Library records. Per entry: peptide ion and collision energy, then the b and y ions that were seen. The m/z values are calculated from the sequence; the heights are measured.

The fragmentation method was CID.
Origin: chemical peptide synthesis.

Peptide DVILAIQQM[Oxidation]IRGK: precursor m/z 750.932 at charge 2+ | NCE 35
215.103	10	b2
328.187	46	b3
360.235	32	y3
438.740	4	y7++
441.271	38	b4
473.319	27	y4
495.282	9	y8++
512.308	100	b5
530.800	13	y9++
587.342	38	y10++
620.355	47	y5
625.392	29	b6
643.884	55	y11++
649.368	9	b11++
693.419	61	y12++
753.451	1	b7
876.472	96	y7
881.509	8	b8
989.556	77	y8
1028.544	14	b9
1060.593	94	y9
1141.629	11	b10
1173.677	33	y10
1286.761	4	y11
1297.730	16	b11
1354.751	7	b12

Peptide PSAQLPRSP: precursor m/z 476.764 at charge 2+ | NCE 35
185.092	6	b2
203.103	2	y2
256.129	8	b3
285.174	3	y5++
349.203	3	y6++
359.204	5	y3
375.716	8	b7++
384.188	32	b4
419.233	20	b8++
428.238	11	y8++
456.257	100	y4
497.272	27	b5
569.341	34	y5
594.325	3	b6
697.399	20	y6
750.426	3	b7
768.436	31	y7
837.458	5	b8
855.468	18	y8

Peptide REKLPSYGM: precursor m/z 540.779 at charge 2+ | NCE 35
207.080	6	y2
286.151	7	b2
312.695	4	b5++
356.211	5	b6++
370.143	32	y3
398.207	5	y7++
414.246	19	b3
437.743	100	b7++
457.175	27	y4
462.728	1	y8++
466.253	26	b8++
527.330	91	b4
554.228	58	y5
624.383	8	b5
667.312	46	y6
711.415	13	b6
795.407	26	y7
874.478	11	b7
924.450	3	y8
931.500	6	b8

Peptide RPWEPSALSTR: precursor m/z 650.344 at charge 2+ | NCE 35
254.161	6	b2
276.167	5	y2
317.680	1	y6++
363.199	3	y3
366.206	2	y7++
377.188	1	b6++
440.240	3	b3
469.248	2	b8++
476.283	4	y4
512.764	4	b9++
547.320	4	y5
563.288	1	b10++
569.283	55	b4
572.293	14	y10++
634.352	3	y6
666.336	1	b5
731.405	100	y7
753.368	4	b6
824.405	13	b7
860.447	29	y8
937.489	32	b8
1024.521	14	b9
1046.526	17	y9
1125.569	17	b10
1143.579	65	y10